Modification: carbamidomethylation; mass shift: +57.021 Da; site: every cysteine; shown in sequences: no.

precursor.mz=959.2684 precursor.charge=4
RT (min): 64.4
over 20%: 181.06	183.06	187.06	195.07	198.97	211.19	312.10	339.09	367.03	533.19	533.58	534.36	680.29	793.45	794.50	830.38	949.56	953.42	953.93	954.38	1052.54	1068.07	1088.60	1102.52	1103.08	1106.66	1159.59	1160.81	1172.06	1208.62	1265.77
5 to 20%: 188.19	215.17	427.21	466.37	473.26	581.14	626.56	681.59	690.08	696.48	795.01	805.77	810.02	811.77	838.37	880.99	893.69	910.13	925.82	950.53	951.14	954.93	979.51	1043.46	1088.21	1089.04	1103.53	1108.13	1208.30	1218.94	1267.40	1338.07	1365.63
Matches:
1) KKNQQLKEPEAAGPVGTEPTVETLEPLGVLFPSTTK - strong, 90%
Molecular formula: C171H281N43O56; Error: -0.5 ppm; Explained intensity: 35%; Bond coverage: 11 of 35; Protein match: DNA-directed RNA polymerase I subunit RPA34 (POLR1G, O15446); Position in protein: 216-251; Organism: Homo sapiens; Precursor neutral mass: 3833.044 Da
Peak identities: 533.19: y5, 680.29: y6, 793.45: y7, 810.02: b15++, 838.37: b16++, 949.56: y9, 950.53: y9 iso1, 953.93: b18++, 954.38: p-H2O++++, 979.51: b8-H2O, 1043.46: b20-H2O++, 1052.54: b20++, 1102.52: b21++, 1159.59: y11, 1208.30: b23-H2O++, 1338.07: b25++, 1365.63: b12

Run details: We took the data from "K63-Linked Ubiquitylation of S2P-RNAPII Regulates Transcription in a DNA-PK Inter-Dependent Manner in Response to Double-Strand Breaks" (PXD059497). Source species: Homo sapiens. The sample: strain: U2OS; material: cell lysate immunoprecipitate; treatment: neocarzinostatin; time: 2 h; antibody: S2P-RNAPII; extract: immunoprecipitation, on-bead digestion. Peptides were produced with trypsin as the protease. Instrument = Orbitrap Fusion Lumos; fragmentation = HCD. Fragment tolerance: 0.5 m/z.